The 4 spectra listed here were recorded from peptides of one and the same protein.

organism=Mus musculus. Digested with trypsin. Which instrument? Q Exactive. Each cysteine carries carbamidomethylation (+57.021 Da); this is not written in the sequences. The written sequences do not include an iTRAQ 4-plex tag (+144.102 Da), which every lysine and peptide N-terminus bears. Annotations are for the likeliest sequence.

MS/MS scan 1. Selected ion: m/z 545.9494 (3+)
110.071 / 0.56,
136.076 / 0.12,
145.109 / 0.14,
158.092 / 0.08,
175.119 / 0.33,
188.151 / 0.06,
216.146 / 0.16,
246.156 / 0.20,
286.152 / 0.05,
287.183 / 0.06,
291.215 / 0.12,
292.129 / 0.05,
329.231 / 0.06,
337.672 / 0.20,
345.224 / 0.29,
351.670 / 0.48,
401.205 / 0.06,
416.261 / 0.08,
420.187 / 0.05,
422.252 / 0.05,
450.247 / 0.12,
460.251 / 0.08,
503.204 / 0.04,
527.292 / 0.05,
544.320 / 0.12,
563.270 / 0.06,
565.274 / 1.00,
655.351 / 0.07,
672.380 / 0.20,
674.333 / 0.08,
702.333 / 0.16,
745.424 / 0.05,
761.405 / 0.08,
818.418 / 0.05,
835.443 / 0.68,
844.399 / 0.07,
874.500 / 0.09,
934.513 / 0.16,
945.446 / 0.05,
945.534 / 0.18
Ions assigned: 175.12 y1 +R, 416.26 y3 +LQ, 544.32 y4 +Q, 672.38 y5 +Q, 835.44 y6 +Y, 934.51 y7 +V, 216.15 b1 +A, 287.18 b2 +A, 450.25 b3 +Y, 565.27 b4 +D, 702.33 b5 +H, 351.67 b5^2, 401.21 b6^2 +V, 158.09 y1-NH3, 286.15 y2-NH3, 527.29 y4-NH3, 655.35 y5-NH3, 818.42 y6-NH3, 188.15 a1, 422.25 a3, 674.33 a5, 292.13 YQ internal, 420.19 YQQ internal, 110.07 immonium H, 136.08 immonium Y, 145.11 intact tag
Top candidate: AAYDHVYQQLQR (99%)

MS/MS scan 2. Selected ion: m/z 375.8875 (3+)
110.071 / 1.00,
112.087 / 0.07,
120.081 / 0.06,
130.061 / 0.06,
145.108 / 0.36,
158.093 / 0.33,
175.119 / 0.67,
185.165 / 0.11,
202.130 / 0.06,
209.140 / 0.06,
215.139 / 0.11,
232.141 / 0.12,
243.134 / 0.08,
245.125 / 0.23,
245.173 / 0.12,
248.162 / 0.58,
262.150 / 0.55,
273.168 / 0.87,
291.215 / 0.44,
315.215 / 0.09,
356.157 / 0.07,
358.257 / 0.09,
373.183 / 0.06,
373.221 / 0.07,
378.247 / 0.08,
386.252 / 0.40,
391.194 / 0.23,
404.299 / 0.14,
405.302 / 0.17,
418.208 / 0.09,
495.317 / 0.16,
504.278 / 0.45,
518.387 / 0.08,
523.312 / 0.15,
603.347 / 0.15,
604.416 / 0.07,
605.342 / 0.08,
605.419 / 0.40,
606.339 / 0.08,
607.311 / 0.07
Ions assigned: 175.12 y1 +R, 262.15 y2 +S, 391.19 y3 +E, 504.28 y4 +L, 603.35 y5 +V, 273.17 b1 +Q, 386.25 b2 +I, 523.31 b3 +H, 158.09 y1-NH3, 245.13 y2-NH3, 373.18 y3-H2O, 245.17 a1, 358.26 a2, 495.32 a3, 215.14 LE-CO internal, 243.13 LE internal, 110.07 immonium H, 112.09 immonium R-NH3, 145.11 intact tag
Top candidate: QIHVLESR (99%)

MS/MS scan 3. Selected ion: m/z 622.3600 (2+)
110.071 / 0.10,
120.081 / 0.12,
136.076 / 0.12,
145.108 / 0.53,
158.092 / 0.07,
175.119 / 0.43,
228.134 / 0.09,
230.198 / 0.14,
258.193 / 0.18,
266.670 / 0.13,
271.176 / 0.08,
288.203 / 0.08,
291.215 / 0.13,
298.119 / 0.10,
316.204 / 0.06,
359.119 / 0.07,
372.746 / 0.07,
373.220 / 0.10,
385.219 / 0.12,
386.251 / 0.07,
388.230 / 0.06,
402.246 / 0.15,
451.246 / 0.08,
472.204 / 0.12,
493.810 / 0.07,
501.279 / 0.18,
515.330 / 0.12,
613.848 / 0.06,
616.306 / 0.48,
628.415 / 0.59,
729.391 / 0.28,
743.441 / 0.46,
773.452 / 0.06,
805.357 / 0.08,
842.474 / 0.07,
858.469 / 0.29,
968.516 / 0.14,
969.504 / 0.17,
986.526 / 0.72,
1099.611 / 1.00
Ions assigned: 175.12 y1 +R, 288.20 y2 +L, 402.25 y3 +N, 515.33 y4 +I, 628.42 y5 +I, 743.44 y6 +D, 858.47 y7 +D, 986.53 y8 +Q, 258.19 b1 +I, 386.25 b2 +Q, 501.28 b3 +D, 616.31 b4 +D, 729.39 b5 +I, 842.47 b6 +I, 158.09 y1-NH3, 271.18 y2-NH3, 385.22 y3-NH3, 968.52 y8-H2O, 969.50 y8-NH3, 230.20 a1, 613.85 precursor-NH3^2, 228.13 IN internal, 359.12 QDD internal, 472.20 QDDI internal, 145.11 intact tag
Top candidate: IQDDIINLR (99%)

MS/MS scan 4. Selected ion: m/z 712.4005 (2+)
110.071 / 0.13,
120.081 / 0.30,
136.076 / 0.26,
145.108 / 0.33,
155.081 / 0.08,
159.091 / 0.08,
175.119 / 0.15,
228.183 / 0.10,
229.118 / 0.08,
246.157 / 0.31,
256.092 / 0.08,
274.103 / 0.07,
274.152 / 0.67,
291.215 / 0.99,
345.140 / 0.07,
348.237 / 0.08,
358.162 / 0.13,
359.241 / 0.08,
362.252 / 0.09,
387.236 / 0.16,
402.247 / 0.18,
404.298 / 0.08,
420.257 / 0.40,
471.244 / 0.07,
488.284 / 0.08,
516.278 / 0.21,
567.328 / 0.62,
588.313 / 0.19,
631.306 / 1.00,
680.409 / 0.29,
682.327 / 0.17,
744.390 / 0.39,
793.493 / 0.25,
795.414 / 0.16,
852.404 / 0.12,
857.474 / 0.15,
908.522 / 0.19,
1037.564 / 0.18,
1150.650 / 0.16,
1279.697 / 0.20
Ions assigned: 291.22 y1 +K, 420.26 y2 +E, 567.33 y3 +F, 680.41 y4 +L, 793.49 y5 +L, 908.52 y6 +D, 1037.56 y7 +E, 1150.65 y8 +I, 274.15 b1 +E, 387.24 b2 +I, 516.28 b3 +E, 631.31 b4 +D, 744.39 b5 +L, 857.47 b6 +L, 402.25 y2-H2O, 246.16 a1, 359.24 a2, 488.28 a3, 229.12 DL internal, 358.16 IED internal, 471.24 IEDL internal, 120.08 immonium F, 145.11 intact tag
Top candidate: EIEDLLFEK (99%)

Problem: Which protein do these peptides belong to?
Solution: Coiled-coil domain-containing protein 63 (Ccdc63, Q8CDV6).

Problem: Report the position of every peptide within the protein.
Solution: QIHVLESR (150-157), EIEDLLFEK (178-186), AAYDHVYQQLQR (187-198), IQDDIINLR (354-362).

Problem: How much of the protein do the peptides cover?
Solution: Of 558 residues, they cover 38 (7%).